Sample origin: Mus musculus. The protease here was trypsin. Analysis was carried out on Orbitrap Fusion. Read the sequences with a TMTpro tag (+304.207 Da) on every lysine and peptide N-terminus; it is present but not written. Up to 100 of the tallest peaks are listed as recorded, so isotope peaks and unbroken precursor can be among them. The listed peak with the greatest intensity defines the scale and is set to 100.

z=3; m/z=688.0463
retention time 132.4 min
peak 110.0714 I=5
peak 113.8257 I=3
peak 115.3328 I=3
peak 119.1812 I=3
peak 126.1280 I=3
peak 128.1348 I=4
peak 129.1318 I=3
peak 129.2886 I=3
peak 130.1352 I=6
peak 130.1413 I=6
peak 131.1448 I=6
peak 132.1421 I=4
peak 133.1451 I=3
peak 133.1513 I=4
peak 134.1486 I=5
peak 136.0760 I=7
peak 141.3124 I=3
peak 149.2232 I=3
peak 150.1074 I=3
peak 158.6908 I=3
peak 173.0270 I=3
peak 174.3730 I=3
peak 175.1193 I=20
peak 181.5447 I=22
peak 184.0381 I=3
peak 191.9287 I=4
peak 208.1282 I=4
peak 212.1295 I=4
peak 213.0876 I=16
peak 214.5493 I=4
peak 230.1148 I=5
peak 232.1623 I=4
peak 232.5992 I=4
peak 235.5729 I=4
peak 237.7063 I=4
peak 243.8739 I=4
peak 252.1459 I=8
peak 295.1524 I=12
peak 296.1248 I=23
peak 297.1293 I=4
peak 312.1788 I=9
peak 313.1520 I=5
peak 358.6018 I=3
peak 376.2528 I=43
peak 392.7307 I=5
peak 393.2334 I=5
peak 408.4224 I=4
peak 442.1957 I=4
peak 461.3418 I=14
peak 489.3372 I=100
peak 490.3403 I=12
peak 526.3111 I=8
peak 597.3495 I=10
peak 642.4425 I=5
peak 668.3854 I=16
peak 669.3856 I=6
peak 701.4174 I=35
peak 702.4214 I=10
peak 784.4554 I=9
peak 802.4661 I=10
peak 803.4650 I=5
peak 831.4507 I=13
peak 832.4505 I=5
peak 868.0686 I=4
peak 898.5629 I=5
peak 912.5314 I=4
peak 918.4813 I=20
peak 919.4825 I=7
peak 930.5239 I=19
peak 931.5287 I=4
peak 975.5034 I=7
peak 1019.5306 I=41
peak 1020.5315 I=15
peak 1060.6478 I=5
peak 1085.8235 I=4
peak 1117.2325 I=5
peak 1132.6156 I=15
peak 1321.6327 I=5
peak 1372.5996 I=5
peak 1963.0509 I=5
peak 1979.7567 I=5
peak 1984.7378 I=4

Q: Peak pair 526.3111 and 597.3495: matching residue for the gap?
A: Spacing 71.0384 -> alanine (A), residue mass 71.0371.

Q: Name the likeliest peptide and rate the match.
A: {"ALPDTQITSYAATLHR": 0.99}

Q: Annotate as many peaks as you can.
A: 175.1193 y1; 312.1788 y2; 526.3111 y4; 597.3495 y5; 668.3854 y6; 831.4507 y7; 918.4813 y8; 1019.5306 y9; 1132.6156 y10; 376.2528 b1; 489.3372 b2; 701.4174 b4; 802.4661 b5; 930.5239 b6; 295.1524 y2-NH3; 784.4554 b5-H2O; 461.3418 a2; 213.0876 int(PD); 230.1148 int(TQ); 442.1957 int(PDTQ); 110.0714 imm(H); 136.0760 imm(Y); 126.1280 reporter; 128.1348 reporter; 129.1318 reporter; 130.1352 reporter; 130.1413 reporter; 131.1448 reporter; 132.1421 reporter; 133.1451 reporter; 133.1513 reporter; 134.1486 reporter; 490.3403 b2+i; 669.3856 y6+i; 702.4214 b4+i; 803.4650 b5+i; 832.4505 y7+i; 919.4825 y8+i; 931.5287 b6+i; 1020.5315 y9+i

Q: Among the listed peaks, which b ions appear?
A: b1, b2, b4, b5 and b6.

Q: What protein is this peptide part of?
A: Hyccin 2 (Hycc2, Q8C729), residues 18 to 33.